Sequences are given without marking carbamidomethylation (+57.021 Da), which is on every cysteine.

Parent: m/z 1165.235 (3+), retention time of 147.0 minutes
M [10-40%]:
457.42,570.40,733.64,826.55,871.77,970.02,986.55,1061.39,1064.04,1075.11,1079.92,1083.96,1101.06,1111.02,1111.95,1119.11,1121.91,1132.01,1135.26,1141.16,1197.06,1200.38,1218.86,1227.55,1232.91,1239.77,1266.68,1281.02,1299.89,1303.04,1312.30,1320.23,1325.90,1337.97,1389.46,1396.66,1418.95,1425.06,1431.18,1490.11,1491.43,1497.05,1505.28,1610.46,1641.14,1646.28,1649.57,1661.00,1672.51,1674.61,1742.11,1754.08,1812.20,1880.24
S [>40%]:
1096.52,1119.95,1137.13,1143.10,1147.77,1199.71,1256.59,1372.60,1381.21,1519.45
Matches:
  FNCPEFTSLCPITGQ(+0.98)PDFATIYISYIPNVK, possible
Fragment matches: 457.42 (y4) | 570.40 (y5) | 733.64 (y6) | 1119.95 (y20++) | 1299.89 (y23++) | 1143.10 (b20++) | 1281.02 (b22++) | 1337.97 (b23++) | 1381.21 (b24++) | 1519.45 (b26++) | 1674.61 (b29++) | 1096.52 (y9 or b9) | 1199.71 (y21++ or b21++) | 1256.59 (b10 or y22++)

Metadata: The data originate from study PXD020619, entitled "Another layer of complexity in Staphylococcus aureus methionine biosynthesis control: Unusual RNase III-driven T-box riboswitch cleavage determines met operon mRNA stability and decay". organism=Staphylococcus aureus subsp. aureus str. Newman. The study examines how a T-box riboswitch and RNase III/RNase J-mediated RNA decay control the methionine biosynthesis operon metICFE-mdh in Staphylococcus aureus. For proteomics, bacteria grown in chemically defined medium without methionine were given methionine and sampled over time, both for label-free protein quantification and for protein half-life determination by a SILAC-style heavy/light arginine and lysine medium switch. Sample details: strain: Newman; material: cells; medium: chemically defined medium without methionine; treatment: methionine addition after methionine deprivation; dose: 10 mM methionine; time: 60 min after methionine addition; method: Orbitrap Elite, label-free. Proteolytic enzyme: trypsin. Dissociation method: CID. Fragment tolerance: 0.5 m/z.